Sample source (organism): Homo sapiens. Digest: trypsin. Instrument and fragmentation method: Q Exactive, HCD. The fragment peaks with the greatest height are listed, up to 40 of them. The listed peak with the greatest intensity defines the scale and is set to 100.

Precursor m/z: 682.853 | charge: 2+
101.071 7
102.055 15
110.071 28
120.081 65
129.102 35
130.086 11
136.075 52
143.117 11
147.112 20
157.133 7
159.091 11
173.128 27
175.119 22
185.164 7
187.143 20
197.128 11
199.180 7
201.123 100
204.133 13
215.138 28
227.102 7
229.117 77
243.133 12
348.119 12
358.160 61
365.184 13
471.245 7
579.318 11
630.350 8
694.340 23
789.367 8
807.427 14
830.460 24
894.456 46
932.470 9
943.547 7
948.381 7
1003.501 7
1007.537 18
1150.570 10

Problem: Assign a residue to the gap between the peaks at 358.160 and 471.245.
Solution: Difference 113.085, in line with leucine or isoleucine (L/I) (residue mass 113.084).

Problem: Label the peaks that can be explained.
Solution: 201.123 -> a2; 229.117 -> b2; 358.160 -> b3; 894.456 -> y8; 129.102 -> y1-H2O; 215.138 -> internal TL; 830.460 -> y8-CH4SO; 694.340 -> y6; 147.112 -> y1; 187.143 -> internal TL-CO; 1007.537 -> y9; 102.055 -> immonium E; 807.427 -> y7; 365.184 -> y3; 243.133 -> internal LE; 197.128 -> internal TL-H2O; 130.086 -> y1-NH3; 579.318 -> y5; 943.547 -> y9-CH4SO; 471.245 -> b4

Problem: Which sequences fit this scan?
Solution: N[Deamidated]LEISIDTLM[Oxidation]AK - almost certain